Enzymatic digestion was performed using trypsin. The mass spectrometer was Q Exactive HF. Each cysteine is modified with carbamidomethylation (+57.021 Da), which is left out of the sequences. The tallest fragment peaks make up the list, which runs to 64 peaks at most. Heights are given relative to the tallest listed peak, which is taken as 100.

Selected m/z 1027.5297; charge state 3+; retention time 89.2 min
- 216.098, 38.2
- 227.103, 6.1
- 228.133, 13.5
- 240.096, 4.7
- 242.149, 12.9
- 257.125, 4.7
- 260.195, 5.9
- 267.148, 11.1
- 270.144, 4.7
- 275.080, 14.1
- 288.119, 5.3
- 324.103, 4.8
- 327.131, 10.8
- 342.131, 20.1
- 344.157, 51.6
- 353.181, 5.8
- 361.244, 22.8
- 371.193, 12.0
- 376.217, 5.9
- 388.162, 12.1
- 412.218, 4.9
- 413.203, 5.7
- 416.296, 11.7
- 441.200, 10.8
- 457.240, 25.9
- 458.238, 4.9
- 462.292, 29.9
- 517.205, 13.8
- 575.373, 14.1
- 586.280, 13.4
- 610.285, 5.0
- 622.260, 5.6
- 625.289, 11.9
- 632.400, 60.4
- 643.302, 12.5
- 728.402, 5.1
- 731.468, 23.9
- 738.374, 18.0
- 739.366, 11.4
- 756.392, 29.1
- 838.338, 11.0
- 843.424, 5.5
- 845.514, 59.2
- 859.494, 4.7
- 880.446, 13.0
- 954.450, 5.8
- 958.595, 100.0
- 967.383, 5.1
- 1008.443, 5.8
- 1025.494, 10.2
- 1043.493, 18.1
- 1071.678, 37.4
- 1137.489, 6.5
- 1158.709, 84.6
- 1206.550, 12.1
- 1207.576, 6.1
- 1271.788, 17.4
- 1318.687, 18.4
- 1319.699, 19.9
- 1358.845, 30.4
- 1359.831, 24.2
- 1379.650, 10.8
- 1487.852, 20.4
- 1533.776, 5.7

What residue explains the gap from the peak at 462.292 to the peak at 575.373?
The gap amounts to 113.081; the matching residue is leucine or isoleucine (L/I) at residue mass 113.084.

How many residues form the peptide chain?
The peptide has 28 residues.

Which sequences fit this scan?
- SQQIEGLSEAYCNLESLSIINVGLTTLK	firm, 99%

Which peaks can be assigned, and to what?
260.195 y_2 +LK, 361.244 y_3 +T, 462.292 y_4 +T, 575.373 y_5 +L, 632.400 y_6 +G, 731.468 y_7 +V, 845.514 y_8 +N, 958.595 y_9 +I, 1071.678 y_10 +I, 1158.709 y_11 +S, 1271.788 y_12 +L, 1358.845 y_13 +S, 1487.852 y_14 +E, 216.098 b_2 +SQ, 344.157 b_3 +Q, 457.240 b_4 +I, 586.280 b_5 +E, 643.302 b_6 +G, 756.392 b_7 +L, 843.424 b_8 +S, 1043.493 b_10 +EA, 1206.550 b_11 +Y, 327.131 b_3-NH3, 625.289 b_6-H2O, 738.374 b_7-H2O, 739.366 b_7-NH3, 954.450 b_9-H2O, 1025.494 b_10-H2O, 228.133 int(NL), 242.149 int(QI), 257.125 int(QQ), 275.080 int(CN), 288.119 int(SEA), 324.103 int(YC), 353.181 int(QIE-H2O), 371.193 int(QIE), 388.162 int(CNL), 517.205 int(CNLE)

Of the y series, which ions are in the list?
y2, y3, y4, y5, y6, y7, y8, y9, y10, y11, y12, y13 and y14.